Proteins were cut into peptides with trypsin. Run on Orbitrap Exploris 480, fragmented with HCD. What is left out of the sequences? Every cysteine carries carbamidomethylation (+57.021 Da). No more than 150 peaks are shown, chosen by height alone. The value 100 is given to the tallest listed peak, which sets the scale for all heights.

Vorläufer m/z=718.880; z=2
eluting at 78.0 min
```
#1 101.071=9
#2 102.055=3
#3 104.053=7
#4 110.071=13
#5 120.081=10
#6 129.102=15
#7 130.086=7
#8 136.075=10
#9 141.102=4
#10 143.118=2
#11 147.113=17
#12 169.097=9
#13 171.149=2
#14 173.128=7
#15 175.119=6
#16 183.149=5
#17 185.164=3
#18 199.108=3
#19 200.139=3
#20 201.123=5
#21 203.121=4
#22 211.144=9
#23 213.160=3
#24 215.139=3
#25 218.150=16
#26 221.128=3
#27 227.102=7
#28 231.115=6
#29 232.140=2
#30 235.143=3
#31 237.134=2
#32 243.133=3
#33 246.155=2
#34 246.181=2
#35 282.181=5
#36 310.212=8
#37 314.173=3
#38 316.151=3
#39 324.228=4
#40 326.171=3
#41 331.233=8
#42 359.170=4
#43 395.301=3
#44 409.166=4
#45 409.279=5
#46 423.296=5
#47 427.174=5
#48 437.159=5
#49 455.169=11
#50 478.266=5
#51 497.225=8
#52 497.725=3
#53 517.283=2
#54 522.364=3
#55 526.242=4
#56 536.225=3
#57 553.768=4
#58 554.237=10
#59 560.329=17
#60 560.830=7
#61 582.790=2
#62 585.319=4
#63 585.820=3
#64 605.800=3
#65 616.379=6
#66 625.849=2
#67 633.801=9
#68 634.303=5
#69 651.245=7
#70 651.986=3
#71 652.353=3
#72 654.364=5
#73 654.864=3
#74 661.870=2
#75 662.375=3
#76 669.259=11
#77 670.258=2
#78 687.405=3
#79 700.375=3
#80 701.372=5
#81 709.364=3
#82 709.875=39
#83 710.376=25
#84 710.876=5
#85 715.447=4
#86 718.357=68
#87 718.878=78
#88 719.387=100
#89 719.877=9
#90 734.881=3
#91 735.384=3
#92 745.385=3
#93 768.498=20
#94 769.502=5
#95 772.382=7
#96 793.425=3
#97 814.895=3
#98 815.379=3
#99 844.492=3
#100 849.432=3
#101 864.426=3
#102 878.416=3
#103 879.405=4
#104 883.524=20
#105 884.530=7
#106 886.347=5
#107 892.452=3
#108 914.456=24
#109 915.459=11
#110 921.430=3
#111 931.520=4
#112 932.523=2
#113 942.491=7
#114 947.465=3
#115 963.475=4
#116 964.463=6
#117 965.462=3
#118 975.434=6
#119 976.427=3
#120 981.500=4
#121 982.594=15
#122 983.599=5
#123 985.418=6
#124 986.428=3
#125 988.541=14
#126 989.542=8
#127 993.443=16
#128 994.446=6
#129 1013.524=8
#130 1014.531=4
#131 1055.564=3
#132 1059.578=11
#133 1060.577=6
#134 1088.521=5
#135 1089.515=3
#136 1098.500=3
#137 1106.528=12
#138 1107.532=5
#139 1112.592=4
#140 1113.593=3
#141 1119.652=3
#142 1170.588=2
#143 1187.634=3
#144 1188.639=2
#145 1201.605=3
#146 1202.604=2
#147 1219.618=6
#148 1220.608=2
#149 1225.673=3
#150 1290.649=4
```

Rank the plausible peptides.
EGMHVDPLNILAK, very strong, 99%

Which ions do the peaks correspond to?
102.055 [a1], 104.053 [M immonium], 110.071 [H immonium], 129.102 [y1-H2O], 130.086 [y1-NH3], 147.113 [y1], 183.149 [int. PL-CO], 200.139 [y2-H2O], 201.123 [y2-NH3], 211.144 [int. PL], 218.150 [y2], 237.134 [int. HV], 326.171 [int. DPL], 331.233 [y3], 427.174 [a4], 437.159 [b4-H2O], 455.169 [b4], 497.225 [b9++], 497.725 [b9++ M+1], 526.242 [a5], 536.225 [b5-H2O], 553.768 [b10++], 554.237 [b5], 560.329 [y10++], 560.830 [y10++ M+1], 625.849 [y11++], 654.364 [y12++], 654.864 [y12++ M+1], 669.259 [b6], 670.258 [b6 M+1], 709.875 [prec-H2O++], 710.376 [prec-H2O++ M+1], 710.876 [prec-H2O++ M+2], 718.878 [prec++], 768.498 [y7], 769.502 [y7 M+1], 879.405 [b8], 883.524 [y8], 884.530 [y8 M+1], 975.434 [b9-H2O], 982.594 [y9], 983.599 [y9 M+1], 993.443 [b9], 994.446 [b9 M+1], 1088.521 [b10-H2O], 1089.515 [b10-H2O M+1], 1106.528 [b10], 1107.532 [b10 M+1], 1119.652 [y10], 1201.605 [b11-H2O], 1202.604 [b11-H2O M+1], 1219.618 [b11], 1290.649 [b12]

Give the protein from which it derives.
Thiamine thiazole synthase (thi4, A0A415MY97, Bacteroides intestinalis), residues 148 to 160.

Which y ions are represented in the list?
y1, y2, y3, y7, y8, y9, y10, y11 and y12.

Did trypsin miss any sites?
It has none.